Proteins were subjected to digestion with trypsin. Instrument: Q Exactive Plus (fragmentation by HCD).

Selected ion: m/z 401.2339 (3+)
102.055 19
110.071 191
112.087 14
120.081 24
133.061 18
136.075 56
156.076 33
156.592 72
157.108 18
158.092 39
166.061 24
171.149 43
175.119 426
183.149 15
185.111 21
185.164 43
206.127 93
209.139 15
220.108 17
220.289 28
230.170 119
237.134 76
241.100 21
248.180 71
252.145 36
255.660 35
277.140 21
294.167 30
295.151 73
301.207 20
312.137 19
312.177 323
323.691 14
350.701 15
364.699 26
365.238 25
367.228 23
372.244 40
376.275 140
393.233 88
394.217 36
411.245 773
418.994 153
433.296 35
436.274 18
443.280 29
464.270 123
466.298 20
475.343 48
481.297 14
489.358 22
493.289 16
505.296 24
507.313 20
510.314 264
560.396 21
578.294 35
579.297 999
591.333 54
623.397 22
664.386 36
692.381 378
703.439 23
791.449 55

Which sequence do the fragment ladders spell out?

Taking the precursor at m/z 401.2339 with its charge of 3+, we get a neutral mass of 1200.680 Da.

Here is the y series, read from the C-terminus and starting from water plus a proton (19.018):
y1 175.119: +156.101 = R
y2 312.177: +137.058 = H
y3 411.245: +99.068 = V
y4 510.314: +99.069 = V
y5 623.397: +113.083 = L/I
Remainder from the last y ion to MH+: 578.29 = a gap that fits W + Y, after taking off the terminal +229.16 (order open)

We read the b series from the N-terminus, starting from a proton (1.007):
b1 393.233: +392.226 = Y with the terminal +229.16
b2 464.270: +71.037 = A
b3 579.297: +115.027 = D
b4 692.381: +113.084 = L/I
b5 791.449: +99.068 = V
Going from the last b ion to the whole peptide (MH+ minus water): 392.23 = a gap, left open

With a calculated mass of 1200.682 Da, (+229.16)-YADLVVHR is the matched peptide. The ladders do not distinguish L from I.

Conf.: confident
Fragment ions: 175.119 (y1), 312.177 (y2), 156.592 (y2^2), 411.245 (y3), 206.127 (y3^2), 510.314 (y4), 255.660 (y4^2), 623.397 (y5), 393.233 (b1), 464.270 (b2), 579.297 (b3), 692.381 (b4), 791.449 (b5), 157.108 (y1-18), 158.092 (y1-17), 294.167 (y2-18), 295.151 (y2-17), 394.217 (y3-17), 493.289 (y4-17), 365.238 (a1), 436.274 (a2), 664.386 (a4), 209.139 (int. VH-28), 237.134 (int. VH), 110.071 (immonium H), 112.087 (immonium R-17), 136.075 (immonium Y), 230.170 (whole tag)